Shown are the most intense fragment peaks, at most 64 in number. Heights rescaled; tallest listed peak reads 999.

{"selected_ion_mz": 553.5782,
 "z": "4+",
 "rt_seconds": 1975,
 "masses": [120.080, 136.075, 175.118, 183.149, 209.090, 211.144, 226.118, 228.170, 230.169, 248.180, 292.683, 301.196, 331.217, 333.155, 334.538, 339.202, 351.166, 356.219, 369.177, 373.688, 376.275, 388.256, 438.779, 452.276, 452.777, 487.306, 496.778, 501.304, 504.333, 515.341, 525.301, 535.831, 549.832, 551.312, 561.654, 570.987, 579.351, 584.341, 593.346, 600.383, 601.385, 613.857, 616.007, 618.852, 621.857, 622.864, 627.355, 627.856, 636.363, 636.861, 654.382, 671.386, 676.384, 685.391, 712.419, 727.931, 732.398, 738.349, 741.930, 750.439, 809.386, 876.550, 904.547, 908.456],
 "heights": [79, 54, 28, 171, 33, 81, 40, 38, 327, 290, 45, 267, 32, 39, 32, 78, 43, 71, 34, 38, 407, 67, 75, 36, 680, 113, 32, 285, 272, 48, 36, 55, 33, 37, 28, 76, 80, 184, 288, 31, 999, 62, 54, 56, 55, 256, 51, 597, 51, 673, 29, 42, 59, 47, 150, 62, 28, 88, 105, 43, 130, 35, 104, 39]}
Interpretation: [TMT6plex]-TSK[TMT6plex]EPPSSPLQPQK[TMT6plex]
Probability: 99%
Next best: -
Elemental formula: C90[13C]12H170N21[15N]3O29
Monoisotopic mass: 2210.2879 Da
Explained intensity: 73%
Backbone bonds with an ion: 12 of 13
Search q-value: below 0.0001
From protein: La-related protein 4B (LARP4B, Q92615)
Location: 657-670
Taxon: Homo sapiens
Neutral mass: 2210.284 Da
Fragment annotation: 183.149 (PL-CO internal), 211.144 (PL internal), 226.118 (QP internal), 230.169 (tag ion), 292.683 (y3-NH3++), 301.196 (y3++), 331.217 (b1), 339.202 (PLQ internal), 369.177 (PPSS internal), 376.275 (y1), 388.256 (b3++), 452.777 (b4++), 487.306 (y2-NH3), 501.304 (b5++), 504.333 (y2), 549.832 (b6++), 584.341 (b7-H2O++), 593.346 (b7++), 601.385 (y3), 627.856 (b8-H2O++), 636.861 (b8++), 654.382 (y10++), 671.386 (SK[TMT6plex]EP internal), 676.384 (b9-H2O++), 685.391 (b9++), 712.419 (y4-NH3), 741.930 (b10++), 876.550 (a4), 904.547 (b4)

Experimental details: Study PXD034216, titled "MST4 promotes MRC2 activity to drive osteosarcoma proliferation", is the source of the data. The sample analysed here came from Homo sapiens. Sample conditions: strain: SaOS-2; material: osteosarcoma cells; tmt mix: MST4 overexpression and empty vector control, three replicates each. Peptides were produced with trypsin as the protease. Setup: Orbitrap Fusion, HCD.